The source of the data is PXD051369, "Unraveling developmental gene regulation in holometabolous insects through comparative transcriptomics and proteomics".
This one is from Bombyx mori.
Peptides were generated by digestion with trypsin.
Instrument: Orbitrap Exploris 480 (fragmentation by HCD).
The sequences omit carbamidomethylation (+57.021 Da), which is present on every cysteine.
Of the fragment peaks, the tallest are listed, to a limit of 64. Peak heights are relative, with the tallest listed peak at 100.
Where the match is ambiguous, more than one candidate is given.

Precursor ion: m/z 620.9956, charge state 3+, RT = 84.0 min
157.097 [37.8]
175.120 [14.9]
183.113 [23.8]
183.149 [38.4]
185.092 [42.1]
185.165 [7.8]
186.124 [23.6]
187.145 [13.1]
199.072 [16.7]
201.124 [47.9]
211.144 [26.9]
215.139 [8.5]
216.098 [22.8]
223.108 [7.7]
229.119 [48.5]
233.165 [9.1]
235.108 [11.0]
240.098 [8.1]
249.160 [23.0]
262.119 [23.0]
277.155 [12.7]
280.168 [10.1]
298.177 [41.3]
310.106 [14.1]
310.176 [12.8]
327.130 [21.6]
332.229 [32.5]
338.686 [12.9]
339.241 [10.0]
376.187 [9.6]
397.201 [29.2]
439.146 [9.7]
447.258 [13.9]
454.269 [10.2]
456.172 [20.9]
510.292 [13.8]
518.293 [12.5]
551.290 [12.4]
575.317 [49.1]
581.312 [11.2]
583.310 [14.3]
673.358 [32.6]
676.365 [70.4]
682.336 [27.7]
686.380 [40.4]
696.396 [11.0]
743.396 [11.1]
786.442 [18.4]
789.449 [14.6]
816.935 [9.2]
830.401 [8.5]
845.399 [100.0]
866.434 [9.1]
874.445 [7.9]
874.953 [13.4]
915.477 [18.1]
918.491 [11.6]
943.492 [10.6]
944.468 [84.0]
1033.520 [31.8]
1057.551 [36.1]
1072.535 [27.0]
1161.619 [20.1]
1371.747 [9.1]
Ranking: {"LDFNPLKDELTGADGKK": "near certain, 99%"}
Modifications: none; Calculated monoisotopic mass: 1859.9629 Da; Precursor mass error: +1.1 ppm; Intensity explained: 39%; Backbone bonds with an ion: 13 of 16; Measured neutral mass: 1859.965 Da
Peak annotations:
157.097 [37.8] none
175.120 [14.9] none
183.113 [23.8] none
183.149 [38.4] none
185.092 [42.1] none
185.165 [7.8] none
186.124 [23.6] none
187.145 [13.1] none
199.072 [16.7] none
201.124 [47.9] a(2)
211.144 [26.9] none
215.139 [8.5] none
216.098 [22.8] none
223.108 [7.7] none
229.119 [48.5] b(2)
233.165 [9.1] none
235.108 [11.0] none
240.098 [8.1] none
249.160 [23.0] none
262.119 [23.0] none
277.155 [12.7] none
280.168 [10.1] none
298.177 [41.3] none
310.106 [14.1] none
310.176 [12.8] none
327.130 [21.6] none
332.229 [32.5] y(3)
338.686 [12.9] y(7)(2+)
339.241 [10.0] internal PLK
376.187 [9.6] b(3)
397.201 [29.2] none
439.146 [9.7] none
447.258 [13.9] y(4)
454.269 [10.2] internal PLKD
456.172 [20.9] none
510.292 [13.8] none
518.293 [12.5] y(5)
551.290 [12.4] none
575.317 [49.1] y(6)
581.312 [11.2] y(11)(2+)
583.310 [14.3] internal PLKDE
673.358 [32.6] none
676.365 [70.4] y(7)
682.336 [27.7] none
686.380 [40.4] y(13)(2+)
696.396 [11.0] internal PLKDEL
743.396 [11.1] y(14)(2+)
786.442 [18.4] none
789.449 [14.6] y(8)
816.935 [9.2] y(15)(2+)
830.401 [8.5] none
845.399 [100.0] none
866.434 [9.1] none
874.445 [7.9] y(16)(2+)
874.953 [13.4] y(16)(2+) M+1
915.477 [18.1] none
918.491 [11.6] y(9)
943.492 [10.6] b(8)
944.468 [84.0] none
1033.520 [31.8] y(10)
1057.551 [36.1] none
1072.535 [27.0] b(9)
1161.619 [20.1] y(11)
1371.747 [9.1] y(13)